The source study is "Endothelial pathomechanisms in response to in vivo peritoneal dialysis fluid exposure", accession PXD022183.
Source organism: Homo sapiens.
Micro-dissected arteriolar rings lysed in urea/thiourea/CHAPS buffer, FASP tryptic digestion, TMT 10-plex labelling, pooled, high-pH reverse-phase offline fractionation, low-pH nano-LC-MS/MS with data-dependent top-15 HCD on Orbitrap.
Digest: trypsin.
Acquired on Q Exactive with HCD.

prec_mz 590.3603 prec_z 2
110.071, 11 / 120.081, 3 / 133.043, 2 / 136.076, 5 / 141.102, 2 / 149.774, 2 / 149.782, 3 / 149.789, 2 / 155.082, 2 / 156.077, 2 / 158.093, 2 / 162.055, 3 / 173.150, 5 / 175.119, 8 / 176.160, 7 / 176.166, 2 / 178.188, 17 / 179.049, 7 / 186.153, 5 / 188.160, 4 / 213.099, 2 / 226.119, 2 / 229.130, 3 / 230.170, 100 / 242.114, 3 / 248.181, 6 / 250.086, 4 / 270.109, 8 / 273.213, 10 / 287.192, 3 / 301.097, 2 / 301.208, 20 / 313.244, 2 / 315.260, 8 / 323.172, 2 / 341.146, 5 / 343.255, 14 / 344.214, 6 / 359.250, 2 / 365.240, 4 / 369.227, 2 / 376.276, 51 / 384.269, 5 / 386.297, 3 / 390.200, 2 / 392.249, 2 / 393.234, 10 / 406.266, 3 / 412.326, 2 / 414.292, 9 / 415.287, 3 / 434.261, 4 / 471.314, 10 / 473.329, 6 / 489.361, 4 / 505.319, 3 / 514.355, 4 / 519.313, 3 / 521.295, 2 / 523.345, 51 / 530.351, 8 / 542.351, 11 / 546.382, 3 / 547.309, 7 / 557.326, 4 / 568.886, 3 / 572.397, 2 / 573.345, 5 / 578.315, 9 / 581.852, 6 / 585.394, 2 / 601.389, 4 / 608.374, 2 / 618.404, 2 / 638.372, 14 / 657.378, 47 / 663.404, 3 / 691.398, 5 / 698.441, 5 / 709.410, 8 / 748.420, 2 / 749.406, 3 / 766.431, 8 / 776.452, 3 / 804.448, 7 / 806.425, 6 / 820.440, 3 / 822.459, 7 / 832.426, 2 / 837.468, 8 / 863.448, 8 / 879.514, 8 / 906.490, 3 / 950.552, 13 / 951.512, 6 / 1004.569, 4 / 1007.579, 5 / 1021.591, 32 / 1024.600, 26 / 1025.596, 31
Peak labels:
376.276	y1
523.345	y2
638.372	y3
709.410	y4
766.431	y5
879.514	y6
301.208	b1
414.292	b2
471.314	b3
542.351	b4
657.378	b5
804.448	b6
359.250	y1-NH3
691.398	y4-H2O
748.420	y5-H2O
749.406	y5-NH3
273.213	a1
386.297	a2
514.355	a4
776.452	a6
581.852	precursor-NH3 2+
120.081	immonium F
230.170	whole tag
Shortlist: {"(tmt)-ALGADFK(tmt)": 0.65, "(tmt)-ALGDAFK(tmt)": 0.05}
These differ by one swap of neighbours.